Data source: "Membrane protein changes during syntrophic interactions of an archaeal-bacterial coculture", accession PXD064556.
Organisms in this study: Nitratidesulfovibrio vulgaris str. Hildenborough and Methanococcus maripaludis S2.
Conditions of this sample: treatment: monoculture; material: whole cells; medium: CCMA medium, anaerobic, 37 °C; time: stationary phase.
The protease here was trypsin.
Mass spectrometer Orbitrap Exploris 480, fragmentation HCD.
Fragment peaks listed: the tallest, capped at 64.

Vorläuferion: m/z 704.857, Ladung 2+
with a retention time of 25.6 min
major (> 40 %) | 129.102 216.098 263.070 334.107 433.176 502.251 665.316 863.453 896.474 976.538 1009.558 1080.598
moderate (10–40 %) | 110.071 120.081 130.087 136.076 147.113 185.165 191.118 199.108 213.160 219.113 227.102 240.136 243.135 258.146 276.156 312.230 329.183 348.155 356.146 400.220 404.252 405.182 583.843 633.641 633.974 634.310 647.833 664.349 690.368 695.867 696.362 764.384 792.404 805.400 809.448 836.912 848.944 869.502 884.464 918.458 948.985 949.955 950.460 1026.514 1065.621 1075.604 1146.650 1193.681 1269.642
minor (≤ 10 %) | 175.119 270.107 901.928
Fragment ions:
147.113 → y1 +K
276.156 → y2 +E
502.251 → y4 +PE
665.316 → y5 +Y
764.384 → y6 +V
863.453 → y7 +V
976.538 → y8 +I
1075.604 → y9 +V
1146.650 → y10 +A
263.070 → b2 +M[+15.9949]D
334.107 → b3 +A
433.176 → b4 +V
129.102 → y1-H2O
130.087 → y1-NH3
258.146 → y2-H2O
270.107 → b3-CH4SO
405.182 → a4
312.230 → internal-VIV
356.146 → internal-PEE
136.076 → Y immonium
Peptide: M[+15.9949]DAVIVVYPEEK [0.99]
Mods: oxidation on M1
Monoisotopic mass: 1407.6956 Da
Explained intensity: 45%
Source protein: Ornithine cyclodeaminase (MMP1218, Q6LXX7)
Species: Methanococcus maripaludis
Stretches of unproven order: M1-D2, P9-E10